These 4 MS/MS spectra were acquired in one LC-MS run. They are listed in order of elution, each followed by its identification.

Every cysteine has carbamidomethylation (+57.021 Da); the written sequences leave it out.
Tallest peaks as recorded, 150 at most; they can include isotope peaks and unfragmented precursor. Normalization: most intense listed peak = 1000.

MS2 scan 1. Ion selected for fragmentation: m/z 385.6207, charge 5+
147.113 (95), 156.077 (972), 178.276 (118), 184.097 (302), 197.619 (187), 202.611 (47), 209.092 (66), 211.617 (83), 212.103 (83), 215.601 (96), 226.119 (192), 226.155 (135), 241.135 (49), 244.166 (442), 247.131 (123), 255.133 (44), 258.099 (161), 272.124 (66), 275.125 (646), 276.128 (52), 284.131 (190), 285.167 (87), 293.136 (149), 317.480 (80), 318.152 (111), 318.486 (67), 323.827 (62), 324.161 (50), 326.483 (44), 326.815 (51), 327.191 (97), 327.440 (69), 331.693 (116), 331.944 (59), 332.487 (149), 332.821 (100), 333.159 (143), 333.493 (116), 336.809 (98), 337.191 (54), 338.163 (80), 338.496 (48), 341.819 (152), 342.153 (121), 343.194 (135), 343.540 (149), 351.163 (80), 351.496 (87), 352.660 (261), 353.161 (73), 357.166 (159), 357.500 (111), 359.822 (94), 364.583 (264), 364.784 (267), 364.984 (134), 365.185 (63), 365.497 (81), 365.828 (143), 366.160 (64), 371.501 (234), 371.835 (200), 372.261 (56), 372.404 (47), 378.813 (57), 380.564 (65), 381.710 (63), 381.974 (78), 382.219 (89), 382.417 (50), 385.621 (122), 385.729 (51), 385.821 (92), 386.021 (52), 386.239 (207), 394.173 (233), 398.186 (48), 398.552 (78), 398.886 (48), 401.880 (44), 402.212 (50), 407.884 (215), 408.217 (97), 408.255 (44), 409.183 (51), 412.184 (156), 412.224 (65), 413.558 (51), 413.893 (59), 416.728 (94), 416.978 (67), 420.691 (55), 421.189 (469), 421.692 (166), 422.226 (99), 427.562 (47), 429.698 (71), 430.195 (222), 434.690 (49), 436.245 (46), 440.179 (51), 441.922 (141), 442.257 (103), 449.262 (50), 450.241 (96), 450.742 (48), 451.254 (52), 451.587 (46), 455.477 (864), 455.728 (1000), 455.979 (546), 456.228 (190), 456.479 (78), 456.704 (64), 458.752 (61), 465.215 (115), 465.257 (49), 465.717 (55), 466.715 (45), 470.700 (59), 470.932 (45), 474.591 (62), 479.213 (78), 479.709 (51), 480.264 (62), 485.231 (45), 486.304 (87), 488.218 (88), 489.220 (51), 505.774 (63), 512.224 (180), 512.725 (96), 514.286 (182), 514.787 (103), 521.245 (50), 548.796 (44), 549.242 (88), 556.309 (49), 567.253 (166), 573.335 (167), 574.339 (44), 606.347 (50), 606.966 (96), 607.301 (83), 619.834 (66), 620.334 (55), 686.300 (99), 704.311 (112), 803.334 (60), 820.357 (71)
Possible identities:
#1 RQHSPRHKPNISNKPK | 0.90
Chemical formula: C82H138N32O22 | Share of listed intensity explained: 16% | Measured neutral mass: 1923.067 Da | Order taken from the database: R1-Q2, P5-R6, P9-N10
Annotated peaks: 147.113 -> y1 | 244.166 -> y2 | 372.261 -> y3 | 486.304 -> y4 | 573.335 -> y5 | 449.262 -> y8^2+ | 285.167 -> b2 | 422.226 -> b3 | 211.617 -> b3^2+ | 255.133 -> b4^2+ | 381.710 -> b6^2+ | 450.241 -> b7^2+ | 514.286 -> b8^2+ | 343.194 -> b8^3+ | 619.834 -> b10^2+ | 413.558 -> b10^3+ | 451.254 -> b11^3+ | 480.264 -> b12^3+ | 226.155 -> y2-18 | 556.309 -> y5-17 | 202.611 -> b3-18^2+ | 505.774 -> b8-17^2+ | 382.219 -> precursor-17^5+ | 385.621 -> precursor^5+ | 382.417 -> precursor-17^5+ isotope | 385.821 -> precursor^5+ isotope | 386.021 -> precursor^5+ 2nd isotope | 413.893 -> b10^3+ isotope | 450.742 -> b7^2+ isotope | 451.587 -> b11^3+ isotope | 514.787 -> b8^2+ isotope | 574.339 -> y5 isotope | 620.334 -> b10^2+ isotope

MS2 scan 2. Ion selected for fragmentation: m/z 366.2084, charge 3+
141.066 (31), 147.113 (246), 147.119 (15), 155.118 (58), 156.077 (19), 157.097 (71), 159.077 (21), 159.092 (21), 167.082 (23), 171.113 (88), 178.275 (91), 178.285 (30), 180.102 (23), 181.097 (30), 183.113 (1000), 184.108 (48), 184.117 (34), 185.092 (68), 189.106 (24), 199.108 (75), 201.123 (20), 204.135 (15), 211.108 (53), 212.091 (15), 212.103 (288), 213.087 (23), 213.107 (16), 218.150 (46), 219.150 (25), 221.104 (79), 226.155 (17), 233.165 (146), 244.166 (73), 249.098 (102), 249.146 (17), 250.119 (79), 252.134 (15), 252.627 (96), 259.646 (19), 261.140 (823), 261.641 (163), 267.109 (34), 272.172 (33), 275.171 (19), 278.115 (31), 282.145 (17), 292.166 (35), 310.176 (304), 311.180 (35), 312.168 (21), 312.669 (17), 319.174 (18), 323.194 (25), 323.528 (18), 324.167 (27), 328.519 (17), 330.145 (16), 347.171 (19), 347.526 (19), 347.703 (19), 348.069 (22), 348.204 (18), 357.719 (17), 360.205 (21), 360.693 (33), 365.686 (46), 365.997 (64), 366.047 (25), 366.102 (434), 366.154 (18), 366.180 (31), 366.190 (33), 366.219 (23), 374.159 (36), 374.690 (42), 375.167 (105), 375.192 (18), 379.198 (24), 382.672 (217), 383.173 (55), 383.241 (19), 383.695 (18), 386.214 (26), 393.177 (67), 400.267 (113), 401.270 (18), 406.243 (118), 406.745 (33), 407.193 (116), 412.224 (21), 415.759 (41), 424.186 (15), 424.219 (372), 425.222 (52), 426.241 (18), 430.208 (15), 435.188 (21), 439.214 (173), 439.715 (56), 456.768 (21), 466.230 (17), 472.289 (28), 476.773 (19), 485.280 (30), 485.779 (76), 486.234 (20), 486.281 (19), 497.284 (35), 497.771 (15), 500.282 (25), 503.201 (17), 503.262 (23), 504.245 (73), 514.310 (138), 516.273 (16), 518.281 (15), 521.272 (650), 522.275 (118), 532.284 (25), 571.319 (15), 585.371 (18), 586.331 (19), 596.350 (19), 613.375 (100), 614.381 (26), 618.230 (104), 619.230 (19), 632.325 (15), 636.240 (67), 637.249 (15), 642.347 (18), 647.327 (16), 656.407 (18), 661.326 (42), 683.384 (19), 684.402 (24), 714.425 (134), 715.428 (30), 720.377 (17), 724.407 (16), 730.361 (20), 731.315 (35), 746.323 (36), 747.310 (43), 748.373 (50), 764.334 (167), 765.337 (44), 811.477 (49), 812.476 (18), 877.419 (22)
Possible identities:
#1 SPTPTVNPRK | 0.90
Chemical formula: C47H81N15O15 | Share of listed intensity explained: 13% | Measured neutral mass: 1095.603 Da | Order taken from the database: S1-P2, P8-R9
Annotated peaks: 147.113 -> y1 | 400.267 -> y3 | 514.310 -> y4 | 613.375 -> y5 | 714.425 -> y6 | 357.719 -> y6^2+ | 811.477 -> y7 | 406.243 -> y7^2+ | 456.768 -> y8^2+ | 185.092 -> b2 | 383.241 -> y3-17 | 497.284 -> y4-17 | 249.146 -> y4-17^2+ | 596.350 -> y5-17 | 167.082 -> b2-18 | 466.230 -> b5-18 | 157.097 -> a2 | 360.205 -> precursor-18^3+ | 401.270 -> y3 isotope | 406.745 -> y7^2+ isotope | 614.381 -> y5 isotope | 715.428 -> y6 isotope | 812.476 -> y7 isotope

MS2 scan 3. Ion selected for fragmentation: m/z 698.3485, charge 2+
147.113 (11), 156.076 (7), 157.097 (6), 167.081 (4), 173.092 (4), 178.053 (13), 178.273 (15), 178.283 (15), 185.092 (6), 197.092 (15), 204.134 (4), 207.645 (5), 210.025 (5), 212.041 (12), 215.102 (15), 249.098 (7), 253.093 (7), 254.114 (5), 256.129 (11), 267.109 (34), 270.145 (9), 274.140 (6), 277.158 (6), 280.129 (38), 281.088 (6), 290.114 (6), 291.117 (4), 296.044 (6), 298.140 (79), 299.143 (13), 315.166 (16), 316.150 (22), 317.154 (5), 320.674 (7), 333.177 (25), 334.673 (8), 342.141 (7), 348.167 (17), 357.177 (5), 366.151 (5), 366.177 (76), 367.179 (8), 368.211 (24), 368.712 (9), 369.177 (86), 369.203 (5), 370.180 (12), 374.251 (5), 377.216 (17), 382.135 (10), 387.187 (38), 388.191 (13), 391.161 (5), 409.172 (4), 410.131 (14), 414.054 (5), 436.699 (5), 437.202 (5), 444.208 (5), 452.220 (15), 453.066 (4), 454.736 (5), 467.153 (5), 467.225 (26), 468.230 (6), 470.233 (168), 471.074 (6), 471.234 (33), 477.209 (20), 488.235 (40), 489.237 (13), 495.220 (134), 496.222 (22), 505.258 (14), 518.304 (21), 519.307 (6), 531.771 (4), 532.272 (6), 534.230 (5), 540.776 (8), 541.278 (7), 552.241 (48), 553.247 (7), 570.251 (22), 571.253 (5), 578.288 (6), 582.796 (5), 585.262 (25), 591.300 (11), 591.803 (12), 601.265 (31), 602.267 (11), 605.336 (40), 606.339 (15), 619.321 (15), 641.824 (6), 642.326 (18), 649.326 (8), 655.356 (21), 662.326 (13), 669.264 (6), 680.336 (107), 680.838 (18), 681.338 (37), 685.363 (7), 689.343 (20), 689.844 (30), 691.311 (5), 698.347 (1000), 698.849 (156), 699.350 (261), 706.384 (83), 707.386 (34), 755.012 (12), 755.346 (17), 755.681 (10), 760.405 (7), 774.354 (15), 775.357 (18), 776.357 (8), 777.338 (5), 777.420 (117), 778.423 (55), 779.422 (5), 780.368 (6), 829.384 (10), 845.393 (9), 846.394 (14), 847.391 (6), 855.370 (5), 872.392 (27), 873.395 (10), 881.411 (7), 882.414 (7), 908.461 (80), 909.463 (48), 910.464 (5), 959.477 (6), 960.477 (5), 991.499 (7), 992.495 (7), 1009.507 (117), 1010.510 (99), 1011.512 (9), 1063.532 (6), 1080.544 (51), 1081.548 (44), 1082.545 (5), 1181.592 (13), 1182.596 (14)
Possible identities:
#1 [Acetyl]-ATTATMATSGSARK | 0.99
Chemical formula: C55H98N18O22S | Share of listed intensity explained: 65% | Measured neutral mass: 1394.682 Da | Order taken from the database: G10-S11, A12-R13
Annotated peaks: 147.113 -> y1 | 374.251 -> y3 | 518.304 -> y5 | 605.336 -> y6 | 706.384 -> y7 | 777.420 -> y8 | 908.461 -> y9 | 454.736 -> y9^2+ | 1009.507 -> y10 | 505.258 -> y10^2+ | 1080.544 -> y11 | 540.776 -> y11^2+ | 1181.592 -> y12 | 591.300 -> y12^2+ | 641.824 -> y13^2+ | 215.102 -> b2 | 316.150 -> b3 | 387.187 -> b4 | 488.235 -> b5 | 991.499 -> y10-18 | 531.771 -> y11-18^2+ | 197.092 -> b2-18 | 298.140 -> b3-18 | 369.177 -> b4-18 | 601.265 -> b6-18 | 689.343 -> precursor-18^2+ | 698.347 -> precursor^2+ | 173.092 -> int. TA | 256.129 -> int. TTA-18 | 274.140 -> int. TTA | 391.161 -> int. MATS | 299.143 -> b3-18 isotope | 317.154 -> b3 isotope | 370.180 -> b4-18 isotope | 388.191 -> b4 isotope | 489.237 -> b5 isotope | 519.307 -> y5 isotope | 532.272 -> y11-18^2+ isotope | 541.278 -> y11^2+ isotope | 591.803 -> y12^2+ isotope | 602.267 -> b6-18 isotope | 606.339 -> y6 isotope | 689.844 -> precursor-18^2+ isotope | 698.849 -> precursor^2+ isotope | 699.350 -> precursor^2+ 2nd isotope | 707.386 -> y7 isotope | 778.423 -> y8 isotope | 779.422 -> y8 2nd isotope | 909.463 -> y9 isotope | 910.464 -> y9 2nd isotope | 992.495 -> y10-18 isotope | 1010.510 -> y10 isotope | 1011.512 -> y10 2nd isotope | 1081.548 -> y11 isotope | 1082.545 -> y11 2nd isotope | 1182.596 -> y12 isotope

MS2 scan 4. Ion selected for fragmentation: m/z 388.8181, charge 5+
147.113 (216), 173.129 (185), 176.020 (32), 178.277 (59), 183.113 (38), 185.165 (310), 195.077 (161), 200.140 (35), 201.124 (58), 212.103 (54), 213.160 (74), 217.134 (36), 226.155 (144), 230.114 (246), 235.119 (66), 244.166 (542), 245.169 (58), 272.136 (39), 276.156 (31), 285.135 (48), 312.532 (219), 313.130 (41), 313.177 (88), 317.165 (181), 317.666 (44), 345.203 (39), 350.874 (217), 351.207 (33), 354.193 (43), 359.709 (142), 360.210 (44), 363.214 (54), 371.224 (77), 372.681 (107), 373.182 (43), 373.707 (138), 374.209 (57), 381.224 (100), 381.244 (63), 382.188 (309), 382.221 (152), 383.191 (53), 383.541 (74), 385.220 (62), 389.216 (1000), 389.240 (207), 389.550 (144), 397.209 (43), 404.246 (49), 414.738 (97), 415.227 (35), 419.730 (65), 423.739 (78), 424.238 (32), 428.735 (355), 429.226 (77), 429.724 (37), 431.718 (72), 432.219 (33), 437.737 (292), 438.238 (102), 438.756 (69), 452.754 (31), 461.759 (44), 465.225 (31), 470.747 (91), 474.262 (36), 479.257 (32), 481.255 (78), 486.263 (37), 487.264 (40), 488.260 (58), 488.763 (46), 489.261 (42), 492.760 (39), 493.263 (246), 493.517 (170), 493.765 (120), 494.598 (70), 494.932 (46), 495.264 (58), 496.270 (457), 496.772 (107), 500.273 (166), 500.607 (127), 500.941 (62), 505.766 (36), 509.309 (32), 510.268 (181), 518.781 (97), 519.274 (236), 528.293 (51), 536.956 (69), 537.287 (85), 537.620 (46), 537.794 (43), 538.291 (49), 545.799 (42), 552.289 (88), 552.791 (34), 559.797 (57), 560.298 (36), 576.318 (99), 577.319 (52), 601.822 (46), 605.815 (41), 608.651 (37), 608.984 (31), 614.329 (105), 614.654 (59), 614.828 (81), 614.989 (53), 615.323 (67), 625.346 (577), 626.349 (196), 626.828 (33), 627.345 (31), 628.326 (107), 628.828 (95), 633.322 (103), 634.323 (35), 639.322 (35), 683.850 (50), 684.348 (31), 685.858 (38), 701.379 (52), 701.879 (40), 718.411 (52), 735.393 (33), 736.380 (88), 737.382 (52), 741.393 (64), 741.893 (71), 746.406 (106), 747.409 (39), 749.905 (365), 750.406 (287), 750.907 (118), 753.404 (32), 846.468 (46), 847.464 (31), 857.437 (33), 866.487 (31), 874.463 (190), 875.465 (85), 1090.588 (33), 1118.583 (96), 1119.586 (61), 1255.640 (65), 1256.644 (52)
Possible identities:
#1 IVTQPQRHNLQPFHPK | 0.99
Chemical formula: C88H138N28O22 | Share of listed intensity explained: 32% | Measured neutral mass: 1939.054 Da | Order taken from the database: I1-V2, T3-Q4, Q6-N9
Annotated peaks: 147.113 -> y1 | 244.166 -> y2 | 381.224 -> y3 | 528.293 -> y4 | 625.346 -> y5 | 313.177 -> y5^2+ | 753.404 -> y6 | 866.487 -> y7 | 701.379 -> y11^2+ | 749.905 -> y12^2+ | 500.273 -> y12^3+ | 213.160 -> b2 | 226.155 -> y2-18 | 363.214 -> y3-18 | 736.380 -> y6-17 | 741.393 -> y12-17^2+ | 185.165 -> a2 | 385.220 -> precursor-18^5+ | 382.188 -> int. PFH | 382.221 -> int. PQR | 633.322 -> int. PQRHN | 746.406 -> int. PQRHNL | 245.169 -> y2 isotope | 383.191 -> int. PFH isotope | 500.607 -> y12^3+ isotope | 500.941 -> y12^3+ 2nd isotope | 626.349 -> y5 isotope | 634.323 -> int. PQRHN isotope | 701.879 -> y11^2+ isotope | 737.382 -> y6-17 isotope | 741.893 -> y12-17^2+ isotope | 747.409 -> int. PQRHNL isotope | 750.406 -> y12^2+ isotope | 750.907 -> y12^2+ 2nd isotope

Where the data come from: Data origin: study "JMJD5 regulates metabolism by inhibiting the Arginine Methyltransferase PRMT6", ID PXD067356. Species listed for the study: Homo sapiens and Mus musculus. PAC digest on HILIC beads (KingFisher) with trypsin; nanoLC on 25 cm Aurora C18 column, 70 min gradient; Orbitrap Fusion Lumos, DIA mode (45 windows). Sample details: genotype: JMJD5 catalytically dead mutant. Protein digestion was performed with trypsin. Recorded with HCD fragmentation (instrument: Orbitrap Fusion Lumos).